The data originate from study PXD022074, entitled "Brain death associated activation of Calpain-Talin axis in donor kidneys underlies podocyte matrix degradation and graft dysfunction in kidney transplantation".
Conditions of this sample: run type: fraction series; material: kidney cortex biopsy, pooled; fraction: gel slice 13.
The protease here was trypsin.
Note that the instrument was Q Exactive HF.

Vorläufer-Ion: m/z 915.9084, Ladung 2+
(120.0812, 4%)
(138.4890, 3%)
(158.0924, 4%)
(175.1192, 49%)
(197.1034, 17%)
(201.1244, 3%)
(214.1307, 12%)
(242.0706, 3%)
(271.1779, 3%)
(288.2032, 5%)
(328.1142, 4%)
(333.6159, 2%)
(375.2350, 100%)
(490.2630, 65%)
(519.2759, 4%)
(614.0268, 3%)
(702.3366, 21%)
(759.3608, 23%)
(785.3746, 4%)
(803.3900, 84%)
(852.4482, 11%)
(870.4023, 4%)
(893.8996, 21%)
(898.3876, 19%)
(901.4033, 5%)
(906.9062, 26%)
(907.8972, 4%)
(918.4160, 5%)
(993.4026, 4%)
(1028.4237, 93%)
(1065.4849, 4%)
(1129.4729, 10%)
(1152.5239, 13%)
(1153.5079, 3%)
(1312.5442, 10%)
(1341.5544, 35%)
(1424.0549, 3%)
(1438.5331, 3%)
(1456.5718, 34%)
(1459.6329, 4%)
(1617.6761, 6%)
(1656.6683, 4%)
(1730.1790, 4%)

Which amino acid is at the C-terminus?
Arginine [R].

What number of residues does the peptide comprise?
16 amino acid residues.

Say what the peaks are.
120.0812  imm(F)
158.0924  y1-NH3+
175.1192  y1+
197.1034  b2-NH3+
201.1244  internal-SI
214.1307  b2+
271.1779  y2-NH3+
288.2032  y2+
328.1142  internal-PDD
375.2350  y3+
490.2630  y4+
702.3366  y6+
785.3746  y7-H2O+
803.3900  y7+
906.9062  prec-H2O++
918.4160  y8+
1028.4237  b9+
1065.4849  y9+
1129.4729  b10+
1152.5239  y10+
1312.5442  y11+
1341.5544  b12+
1456.5718  b13+
1459.6329  y12+
1617.6761  y14+

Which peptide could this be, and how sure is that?
GRGTFC[Carbamidomethyl]SFDTPDDSIR
Confidence: very strong, 99%